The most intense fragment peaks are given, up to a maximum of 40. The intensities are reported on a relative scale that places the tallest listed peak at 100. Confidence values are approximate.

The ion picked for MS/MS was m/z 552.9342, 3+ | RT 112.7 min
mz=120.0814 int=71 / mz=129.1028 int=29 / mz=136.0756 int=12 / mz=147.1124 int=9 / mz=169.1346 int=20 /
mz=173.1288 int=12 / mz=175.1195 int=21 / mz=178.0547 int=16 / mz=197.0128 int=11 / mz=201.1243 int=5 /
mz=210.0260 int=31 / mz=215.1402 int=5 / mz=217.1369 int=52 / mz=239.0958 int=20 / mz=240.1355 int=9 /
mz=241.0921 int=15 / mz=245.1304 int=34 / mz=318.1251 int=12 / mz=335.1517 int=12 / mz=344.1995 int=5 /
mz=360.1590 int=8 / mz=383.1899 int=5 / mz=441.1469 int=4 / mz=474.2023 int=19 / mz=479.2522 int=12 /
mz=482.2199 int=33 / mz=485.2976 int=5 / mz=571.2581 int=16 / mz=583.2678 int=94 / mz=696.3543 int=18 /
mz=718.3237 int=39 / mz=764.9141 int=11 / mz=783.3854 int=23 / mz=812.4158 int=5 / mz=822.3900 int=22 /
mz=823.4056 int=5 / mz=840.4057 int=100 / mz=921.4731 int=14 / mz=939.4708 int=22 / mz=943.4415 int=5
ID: IMNDPFVGSLTFC(cam)R (very high)
Modifications: carbamidomethylation on C13
Calculated mass: 1655.7800 Da
Precursor error: +0.5 ppm
Precursor neutral mass: 1655.781 Da
Residues whose order the peaks leave open: I1-M2, N3-D4
Fragment annotation:
mz=120.0814 int=71 "immonium F" / mz=129.1028 int=29 "unassigned" / mz=136.0756 int=12 "unassigned" / mz=147.1124 int=9 "unassigned" / mz=169.1346 int=20 "unassigned" /
mz=173.1288 int=12 "int SL-CO" / mz=175.1195 int=21 "y(1)" / mz=178.0547 int=16 "unassigned" / mz=197.0128 int=11 "unassigned" / mz=201.1243 int=5 "int SL" /
mz=210.0260 int=31 "unassigned" / mz=215.1402 int=5 "int LT" / mz=217.1369 int=52 "a(2)" / mz=239.0958 int=20 "unassigned" / mz=240.1355 int=9 "unassigned" /
mz=241.0921 int=15 "unassigned" / mz=245.1304 int=34 "b(2)" / mz=318.1251 int=12 "y(2)-NH3" / mz=335.1517 int=12 "y(2)" / mz=344.1995 int=5 "int PFV" /
mz=360.1590 int=8 "int DPF" / mz=383.1899 int=5 "y(6)-H2O++" / mz=441.1469 int=4 "unassigned" / mz=474.2023 int=19 "b(4)" / mz=479.2522 int=12 "unassigned" /
mz=482.2199 int=33 "y(3)" / mz=485.2976 int=5 "unassigned" / mz=571.2581 int=16 "b(5)" / mz=583.2678 int=94 "y(4)" / mz=696.3543 int=18 "y(5)" /
mz=718.3237 int=39 "b(6)" / mz=764.9141 int=11 "unassigned" / mz=783.3854 int=23 "y(6)" / mz=812.4158 int=5 "unassigned" / mz=822.3900 int=22 "y(7)-H2O" /
mz=823.4056 int=5 "unassigned" / mz=840.4057 int=100 "y(7)" / mz=921.4731 int=14 "y(8)-H2O" / mz=939.4708 int=22 "y(8)" / mz=943.4415 int=5 "b(9)-H2O"

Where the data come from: The sample was digested using trypsin. Run on Q Exactive.